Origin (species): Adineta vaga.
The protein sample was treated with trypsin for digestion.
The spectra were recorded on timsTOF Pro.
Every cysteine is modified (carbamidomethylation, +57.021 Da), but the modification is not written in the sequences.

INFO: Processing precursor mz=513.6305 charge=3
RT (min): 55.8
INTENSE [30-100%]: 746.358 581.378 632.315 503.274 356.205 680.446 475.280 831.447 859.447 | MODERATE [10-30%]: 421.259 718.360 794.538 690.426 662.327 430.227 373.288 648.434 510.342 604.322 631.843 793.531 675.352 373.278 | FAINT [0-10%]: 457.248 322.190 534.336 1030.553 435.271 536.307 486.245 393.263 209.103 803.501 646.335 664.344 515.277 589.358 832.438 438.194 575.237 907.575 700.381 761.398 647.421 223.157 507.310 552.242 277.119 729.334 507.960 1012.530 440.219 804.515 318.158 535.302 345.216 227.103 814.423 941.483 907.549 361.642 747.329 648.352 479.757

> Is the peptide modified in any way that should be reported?
None to report.

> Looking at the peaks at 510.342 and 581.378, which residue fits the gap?
gap=71.036; residue=alanine (A); residue mass=71.037

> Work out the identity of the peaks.
209.103: int AH, 277.119: int FE, 322.190: int AHL, 356.205: b3, 373.278: y3, 421.259: int LVAH, 430.227: b7++, 435.271: int AHLI, 475.280: a4, 479.757: b8++, 486.245: b4-NH3, 503.274: b4, 507.960: precursor-NH3+++, 510.342: y4, 515.277: b9++, 581.378: y5, 604.322: a5, 631.843: b11-NH3++, 632.315: b5, 680.446: y6, 718.360: a6, 729.334: b6-NH3, 746.358: b6, 793.531: y7, 831.447: a7, 859.447: b7, 907.575: y8, 941.483: b8-NH3, 1012.530: b9-NH3

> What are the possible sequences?
RAQFENLVAHLIK
Est. probability: 0.99
Lower-ranked matches: n/a

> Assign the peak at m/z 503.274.
At m/z 503.274: b4, corresponding to the first 4 residues (RAQF), charge 1+.

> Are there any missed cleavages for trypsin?
Yes, 1: after R1.

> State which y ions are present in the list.
y3, y4, y5, y6, y7 and y8.